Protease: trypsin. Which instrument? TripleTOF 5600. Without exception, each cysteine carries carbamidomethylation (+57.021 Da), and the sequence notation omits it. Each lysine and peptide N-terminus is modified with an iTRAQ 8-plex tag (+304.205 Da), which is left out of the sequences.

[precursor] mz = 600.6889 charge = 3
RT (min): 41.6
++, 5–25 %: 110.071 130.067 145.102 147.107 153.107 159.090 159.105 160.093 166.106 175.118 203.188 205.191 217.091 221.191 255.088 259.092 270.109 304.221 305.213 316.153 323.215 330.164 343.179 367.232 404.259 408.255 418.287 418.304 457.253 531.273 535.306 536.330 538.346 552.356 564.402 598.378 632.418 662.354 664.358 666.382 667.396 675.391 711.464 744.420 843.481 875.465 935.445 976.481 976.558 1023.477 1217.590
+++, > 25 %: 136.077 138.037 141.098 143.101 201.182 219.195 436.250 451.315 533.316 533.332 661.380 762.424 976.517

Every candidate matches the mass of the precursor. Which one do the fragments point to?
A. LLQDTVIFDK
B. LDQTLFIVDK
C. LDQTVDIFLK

It is C, LDQTVDIFLK. Count the b and y ions that match: 2 for A, 5 for B and 7 for C.

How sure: 99%
Fragment annotation:
  404.259 y4-17(2+)
  418.287 b1
  451.315 y1
  533.316 b2
  564.402 y2
  661.380 b3
  711.464 y3
  744.420 b4-18
  762.424 b4
  843.481 b5-18
  976.517 b6